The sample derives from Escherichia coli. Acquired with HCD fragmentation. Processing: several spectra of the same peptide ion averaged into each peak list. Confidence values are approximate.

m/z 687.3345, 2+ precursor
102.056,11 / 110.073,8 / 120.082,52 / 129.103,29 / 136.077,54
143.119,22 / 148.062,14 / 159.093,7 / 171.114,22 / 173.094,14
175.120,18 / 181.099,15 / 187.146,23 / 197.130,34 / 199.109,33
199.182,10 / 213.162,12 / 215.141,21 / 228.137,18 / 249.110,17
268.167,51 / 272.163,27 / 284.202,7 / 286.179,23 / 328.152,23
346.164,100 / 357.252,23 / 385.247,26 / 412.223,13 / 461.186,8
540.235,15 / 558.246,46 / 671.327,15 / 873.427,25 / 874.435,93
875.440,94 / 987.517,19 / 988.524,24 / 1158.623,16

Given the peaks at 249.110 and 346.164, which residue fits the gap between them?
Taking the difference yields 97.054, in agreement with proline (P), residue mass 97.053.

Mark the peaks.
y1 +E (148.062), y2 +T (249.110), y3 +P (346.164), y5 +PD (558.246), y6 +I (671.327), b2 +LN (228.137), y3-H2O (328.152), y5-H2O (540.235), b4-H2O (412.223), Imm-E (102.056)

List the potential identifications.
LNTTLC(+57.02)IPDPTE
Chance of being right: 0.99

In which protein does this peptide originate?
tRNA uridine(34) hydroxylase (trhO, P24188), residues 339 to 350.